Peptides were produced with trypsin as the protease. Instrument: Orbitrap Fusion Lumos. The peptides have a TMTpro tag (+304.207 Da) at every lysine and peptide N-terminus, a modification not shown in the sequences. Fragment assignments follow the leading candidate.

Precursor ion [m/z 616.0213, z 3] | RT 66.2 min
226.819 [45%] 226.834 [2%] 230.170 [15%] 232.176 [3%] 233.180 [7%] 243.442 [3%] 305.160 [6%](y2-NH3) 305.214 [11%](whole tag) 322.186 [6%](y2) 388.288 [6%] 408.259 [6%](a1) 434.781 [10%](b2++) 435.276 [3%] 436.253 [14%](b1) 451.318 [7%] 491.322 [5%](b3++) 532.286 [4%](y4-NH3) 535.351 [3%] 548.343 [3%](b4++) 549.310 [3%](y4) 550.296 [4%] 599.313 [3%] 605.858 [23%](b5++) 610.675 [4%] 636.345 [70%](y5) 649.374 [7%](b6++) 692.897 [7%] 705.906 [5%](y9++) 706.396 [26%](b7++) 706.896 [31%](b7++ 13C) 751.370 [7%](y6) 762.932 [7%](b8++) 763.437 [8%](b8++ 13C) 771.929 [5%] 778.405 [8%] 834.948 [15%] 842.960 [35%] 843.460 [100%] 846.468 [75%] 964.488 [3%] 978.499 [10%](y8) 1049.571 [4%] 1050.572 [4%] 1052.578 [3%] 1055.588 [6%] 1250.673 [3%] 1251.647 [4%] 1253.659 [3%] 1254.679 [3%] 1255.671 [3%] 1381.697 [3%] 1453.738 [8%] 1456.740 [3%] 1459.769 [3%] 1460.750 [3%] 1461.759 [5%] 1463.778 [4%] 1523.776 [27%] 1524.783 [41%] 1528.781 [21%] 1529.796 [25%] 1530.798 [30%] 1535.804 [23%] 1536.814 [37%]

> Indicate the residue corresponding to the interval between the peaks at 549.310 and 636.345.
Delta = 87.035; match: serine (S) (residue mass 87.032).

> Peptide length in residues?
A total of 10 residues.

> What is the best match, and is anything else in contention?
{"MKLNDSNLFR": 0.99}

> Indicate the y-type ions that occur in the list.
y2, y4, y5, y6, y8 and y9.

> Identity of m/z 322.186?
m/z 322.186 is y2: the last 2 residues (FR), charge 1+.